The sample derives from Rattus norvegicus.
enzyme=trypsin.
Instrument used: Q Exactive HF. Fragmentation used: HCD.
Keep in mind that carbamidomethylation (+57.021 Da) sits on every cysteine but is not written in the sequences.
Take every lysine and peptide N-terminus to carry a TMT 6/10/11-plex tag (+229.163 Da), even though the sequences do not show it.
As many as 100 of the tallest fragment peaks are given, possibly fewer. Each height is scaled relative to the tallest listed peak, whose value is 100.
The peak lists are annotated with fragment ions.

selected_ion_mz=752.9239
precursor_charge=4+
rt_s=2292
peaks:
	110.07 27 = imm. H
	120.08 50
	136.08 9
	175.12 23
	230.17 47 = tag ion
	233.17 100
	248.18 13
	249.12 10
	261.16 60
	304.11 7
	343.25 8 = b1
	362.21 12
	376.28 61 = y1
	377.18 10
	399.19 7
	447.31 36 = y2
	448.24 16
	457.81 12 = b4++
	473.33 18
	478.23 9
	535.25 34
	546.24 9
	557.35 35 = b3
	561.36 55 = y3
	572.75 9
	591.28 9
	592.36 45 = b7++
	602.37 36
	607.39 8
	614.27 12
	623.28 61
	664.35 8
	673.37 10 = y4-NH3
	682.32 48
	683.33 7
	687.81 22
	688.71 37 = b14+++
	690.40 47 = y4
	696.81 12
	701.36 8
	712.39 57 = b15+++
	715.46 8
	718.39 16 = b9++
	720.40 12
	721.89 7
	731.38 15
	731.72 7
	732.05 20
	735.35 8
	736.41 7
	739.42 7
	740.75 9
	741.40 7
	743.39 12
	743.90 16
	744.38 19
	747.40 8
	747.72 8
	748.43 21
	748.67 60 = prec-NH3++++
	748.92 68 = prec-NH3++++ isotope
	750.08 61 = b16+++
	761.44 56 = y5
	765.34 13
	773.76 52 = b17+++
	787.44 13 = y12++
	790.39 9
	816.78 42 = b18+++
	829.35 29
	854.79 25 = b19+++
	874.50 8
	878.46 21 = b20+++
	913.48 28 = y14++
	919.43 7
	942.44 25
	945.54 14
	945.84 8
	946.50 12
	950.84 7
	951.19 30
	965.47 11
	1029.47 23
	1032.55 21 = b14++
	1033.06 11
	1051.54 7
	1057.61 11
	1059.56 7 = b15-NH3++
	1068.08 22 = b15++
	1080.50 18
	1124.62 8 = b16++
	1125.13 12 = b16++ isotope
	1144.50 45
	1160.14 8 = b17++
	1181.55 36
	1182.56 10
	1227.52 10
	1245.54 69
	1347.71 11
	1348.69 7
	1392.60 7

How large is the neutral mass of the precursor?
Neutral mass = 4 × (m/z − 1.00728) = 3007.666 Da.

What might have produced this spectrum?
IVDKPGDHDRETLEAIAENAK 99%

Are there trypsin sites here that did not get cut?
1, located after R10.

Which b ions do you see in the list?
b1, b3, b4, b7, b9, b14, b15, b16, b17, b18, b19 and b20.